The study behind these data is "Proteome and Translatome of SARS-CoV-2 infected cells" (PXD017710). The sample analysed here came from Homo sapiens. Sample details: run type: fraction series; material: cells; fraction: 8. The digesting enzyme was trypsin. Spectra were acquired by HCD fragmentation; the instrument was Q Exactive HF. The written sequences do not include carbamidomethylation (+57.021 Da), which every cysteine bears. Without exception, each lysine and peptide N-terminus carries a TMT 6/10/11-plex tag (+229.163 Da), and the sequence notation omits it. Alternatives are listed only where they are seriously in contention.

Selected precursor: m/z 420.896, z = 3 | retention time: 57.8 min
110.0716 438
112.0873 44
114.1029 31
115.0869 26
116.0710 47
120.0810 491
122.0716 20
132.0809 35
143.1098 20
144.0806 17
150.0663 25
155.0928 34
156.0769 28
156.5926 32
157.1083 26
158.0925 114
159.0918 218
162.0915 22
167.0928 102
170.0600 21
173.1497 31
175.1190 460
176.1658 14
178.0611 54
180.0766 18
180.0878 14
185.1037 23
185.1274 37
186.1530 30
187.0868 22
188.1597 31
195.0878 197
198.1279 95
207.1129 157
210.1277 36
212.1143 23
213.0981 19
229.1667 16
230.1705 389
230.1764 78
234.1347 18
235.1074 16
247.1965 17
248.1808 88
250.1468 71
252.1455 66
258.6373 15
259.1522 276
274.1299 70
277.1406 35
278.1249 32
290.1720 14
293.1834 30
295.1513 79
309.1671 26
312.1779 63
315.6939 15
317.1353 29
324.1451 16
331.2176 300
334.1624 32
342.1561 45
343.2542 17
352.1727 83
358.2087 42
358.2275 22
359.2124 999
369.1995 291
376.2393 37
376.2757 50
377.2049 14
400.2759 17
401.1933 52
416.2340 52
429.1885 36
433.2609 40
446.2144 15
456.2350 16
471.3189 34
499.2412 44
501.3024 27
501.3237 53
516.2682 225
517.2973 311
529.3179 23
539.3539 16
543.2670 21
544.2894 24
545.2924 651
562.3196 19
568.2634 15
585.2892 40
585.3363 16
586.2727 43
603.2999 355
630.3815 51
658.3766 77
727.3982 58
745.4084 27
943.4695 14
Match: EWISFGHR
Confidence: toss-up
Close rivals: EWLSFGHR [toss-up]
The I/L forms fit the peaks equally well.
Ions assigned (top candidate): 110.0716 = imm H | 112.0873 = imm R-NH3 | 120.0810 = imm F | 156.5926 = y2++ | 157.1083 = y1-H2O | 158.0925 = y1-NH3 | 159.0918 = imm W | 167.0928 = GH-CO internal | 175.1190 = y1 | 185.1037 = y3++ | 195.0878 = GH internal | 207.1129 = SF-CO internal | 230.1705 = cleaved tag | 235.1074 = SF internal | 258.6373 = y4++ | 295.1513 = y2-NH3 | 312.1779 = y2 | 331.2176 = a1 | 342.1561 = FGH internal | 352.1727 = y3-NH3 | 359.2124 = b1 | 369.1995 = y3 | 429.1885 = SFGH internal | 499.2412 = y4-NH3 | 516.2682 = y4 | 517.2973 = a2 | 545.2924 = b2 | 585.2892 = y5-H2O | 586.2727 = y5-NH3 | 603.2999 = y5 | 630.3815 = a3 | 658.3766 = b3 | 727.3982 = b4-H2O | 745.4084 = b4